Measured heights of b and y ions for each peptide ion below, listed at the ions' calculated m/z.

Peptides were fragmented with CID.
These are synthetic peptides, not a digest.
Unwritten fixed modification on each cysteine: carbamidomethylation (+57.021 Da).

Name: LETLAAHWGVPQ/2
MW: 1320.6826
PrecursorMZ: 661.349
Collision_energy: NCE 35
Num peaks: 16
244.129 40 y2
528.303 1 b5
540.285 2 y10^2
586.298 5 y5
588.314 6 b11^2
599.340 1 b6
604.807 1 y11^2
723.357 3 y6
736.399 2 b7
794.394 3 y7
865.432 2 y8
922.478 2 b8
979.500 3 b9
1078.568 100 b10
1079.563 55 y10
1175.621 2 b11

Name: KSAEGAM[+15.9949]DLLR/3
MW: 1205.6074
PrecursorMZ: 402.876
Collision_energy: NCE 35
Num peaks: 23
175.119 14 y1
201.147 5 y3^2
216.134 1 b2
258.661 10 y4^2
272.640 14 b6^2
287.171 2 b3
288.203 49 y2
332.178 100 y5^2
346.158 82 b7^2
367.697 7 y6^2
396.208 42 y7^2
416.214 9 b4
460.729 32 y8^2
473.235 17 b5
496.247 3 y9^2
516.314 97 y4
539.763 4 y10^2
544.273 61 b6
663.349 17 y5
691.308 4 b7
791.408 4 y7
806.335 9 b8
919.419 2 b9

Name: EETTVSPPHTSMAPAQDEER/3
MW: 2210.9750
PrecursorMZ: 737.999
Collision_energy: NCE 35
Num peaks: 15
422.693 11 y7^2
560.256 5 b5
647.288 3 b6
649.290 1 b12^2
676.290 8 y5
684.809 6 b13^2
686.302 2 y12^2
783.354 44 y14^2
826.870 100 y15^2
844.380 12 y7
876.404 12 y16^2
915.417 2 y8
926.928 8 y17^2
977.452 11 y18^2
978.453 4 b9

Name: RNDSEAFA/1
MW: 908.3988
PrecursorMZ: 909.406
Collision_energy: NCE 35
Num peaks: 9
271.151 7 b2
386.178 100 b3
473.210 9 b4
524.235 1 y5
602.253 80 b5
639.262 1 y6
673.290 27 b6
753.305 3 y7
820.358 52 b7

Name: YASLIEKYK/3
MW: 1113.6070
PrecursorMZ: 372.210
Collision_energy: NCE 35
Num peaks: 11
147.113 5 y1
235.108 12 b2
310.176 2 y2
340.703 2 y5^2
397.245 3 y6^2
435.224 2 b4
438.271 2 y3
440.761 100 y7^2
476.279 60 y8^2
567.314 7 y4
680.398 6 y5

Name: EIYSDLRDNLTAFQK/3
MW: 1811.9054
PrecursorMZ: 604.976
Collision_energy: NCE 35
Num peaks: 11
243.134 6 b2
297.666 6 y5^2
422.240 12 y3
493.229 30 b4
546.793 27 y9^2
594.325 100 y5
660.825 36 b11^2
704.365 70 y12^2
707.409 6 y6
785.897 67 y13^2
936.479 3 y8

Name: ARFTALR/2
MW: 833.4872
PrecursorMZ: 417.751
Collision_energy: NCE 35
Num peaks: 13
175.119 65 y1
228.146 16 b2
288.203 6 y2
304.182 2 y5^2
330.695 2 b6^2
359.240 15 y3
375.214 5 b3
382.232 7 y6^2
460.288 25 y4
476.262 6 b4
547.299 38 b5
607.356 88 y5
660.383 100 b6